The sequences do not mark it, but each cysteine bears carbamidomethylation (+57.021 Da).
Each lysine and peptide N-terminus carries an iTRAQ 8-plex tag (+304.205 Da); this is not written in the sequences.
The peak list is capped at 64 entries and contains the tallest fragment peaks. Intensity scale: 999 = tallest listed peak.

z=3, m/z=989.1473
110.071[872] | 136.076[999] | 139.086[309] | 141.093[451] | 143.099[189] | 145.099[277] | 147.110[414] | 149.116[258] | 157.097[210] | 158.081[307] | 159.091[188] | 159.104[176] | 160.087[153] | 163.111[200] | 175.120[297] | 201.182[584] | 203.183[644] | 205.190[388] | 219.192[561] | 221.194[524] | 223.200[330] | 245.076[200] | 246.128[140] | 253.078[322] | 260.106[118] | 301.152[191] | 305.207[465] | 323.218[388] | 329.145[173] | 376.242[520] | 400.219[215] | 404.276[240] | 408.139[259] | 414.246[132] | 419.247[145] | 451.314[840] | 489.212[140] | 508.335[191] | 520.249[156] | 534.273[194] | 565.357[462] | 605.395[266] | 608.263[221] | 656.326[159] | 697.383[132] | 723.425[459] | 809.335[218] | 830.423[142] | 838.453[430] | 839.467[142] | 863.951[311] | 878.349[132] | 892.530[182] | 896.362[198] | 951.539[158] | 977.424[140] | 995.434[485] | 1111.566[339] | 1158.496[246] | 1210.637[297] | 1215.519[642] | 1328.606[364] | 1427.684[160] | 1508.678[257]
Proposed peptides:
#1 NDCDSVYGIVGDGVVCIDGTGGK (0.99)
Mods: only the fixed ones
Formula: C110[13C]14H201N33[15N]2O44S2
Calculated mass: 2964.4418 Da
Bond coverage: 17 of 22
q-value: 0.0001
From protein: chymotrypsin (chymotrypsin A, O18487)
Species: Penaeus vannamei
Observed mass: 2964.420 Da
Order not fixed by the main ion series: C3-D4, G11-V14, G19-T20
Explained peaks: Imm-Y at 136.076, VGDG internal at 329.145, b1 at 419.247, y1 at 451.314, y2 at 508.335, b2 at 534.273, y3 at 565.357, y5 at 723.425, b4 at 809.335, y6 at 838.453, b5-H2O at 878.349, b5 at 896.362, y7 at 951.539, b6-H2O at 977.424, b6 at 995.434, y8 at 1111.566, b7 at 1158.496, y9 at 1210.637, b8 at 1215.519, b9 at 1328.606, b10 at 1427.684

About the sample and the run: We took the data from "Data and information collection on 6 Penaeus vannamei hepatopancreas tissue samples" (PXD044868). Biological source: Penaeus vannamei. Digested with trypsin. MS/MS acquired on Q Exactive HF.